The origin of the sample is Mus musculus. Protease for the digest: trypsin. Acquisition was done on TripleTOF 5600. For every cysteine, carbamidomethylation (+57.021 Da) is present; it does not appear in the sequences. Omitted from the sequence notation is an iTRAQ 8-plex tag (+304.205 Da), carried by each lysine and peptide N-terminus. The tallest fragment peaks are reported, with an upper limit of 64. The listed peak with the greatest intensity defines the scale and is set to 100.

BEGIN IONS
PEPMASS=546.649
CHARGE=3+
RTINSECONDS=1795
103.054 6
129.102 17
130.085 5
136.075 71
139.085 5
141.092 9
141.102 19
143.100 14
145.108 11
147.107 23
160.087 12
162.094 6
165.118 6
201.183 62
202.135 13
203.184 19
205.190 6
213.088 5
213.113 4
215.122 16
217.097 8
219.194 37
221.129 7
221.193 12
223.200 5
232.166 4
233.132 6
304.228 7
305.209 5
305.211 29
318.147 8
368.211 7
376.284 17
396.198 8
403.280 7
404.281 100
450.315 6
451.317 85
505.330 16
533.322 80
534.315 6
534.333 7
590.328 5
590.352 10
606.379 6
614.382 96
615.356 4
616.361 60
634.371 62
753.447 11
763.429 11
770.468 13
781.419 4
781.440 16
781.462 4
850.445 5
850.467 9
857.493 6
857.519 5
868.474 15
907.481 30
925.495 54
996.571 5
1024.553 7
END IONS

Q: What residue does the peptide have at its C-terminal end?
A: Lysine, K.

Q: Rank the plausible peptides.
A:
1. VETFSGVYK [almost certain]

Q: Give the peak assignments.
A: 451.317 (y1) | 614.382 (y2) | 770.468 (y4) | 857.493 (y5) | 404.281 (b1) | 533.322 (b2) | 634.371 (b3) | 781.440 (b4) | 868.474 (b5) | 925.495 (b6) | 1024.553 (b7) | 753.447 (y4-NH3) | 616.361 (b3-H2O) | 763.429 (b4-H2O) | 850.467 (b5-H2O) | 907.481 (b6-H2O) | 376.284 (a1) | 505.330 (a2) | 606.379 (a3) | 996.571 (a7) | 136.075 (Imm-Y) | 305.211 (cleaved tag)

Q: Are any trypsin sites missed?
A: No missed cleavages.

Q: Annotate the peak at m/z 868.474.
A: m/z 868.474 is labelled b5, which refers to the first 5 residues (VETFS), charge 1+.

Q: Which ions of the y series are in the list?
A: y1, y2, y4 and y5.

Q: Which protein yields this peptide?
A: Small ribosomal subunit protein eS7 (Rps7, P62082), residues 170 to 178.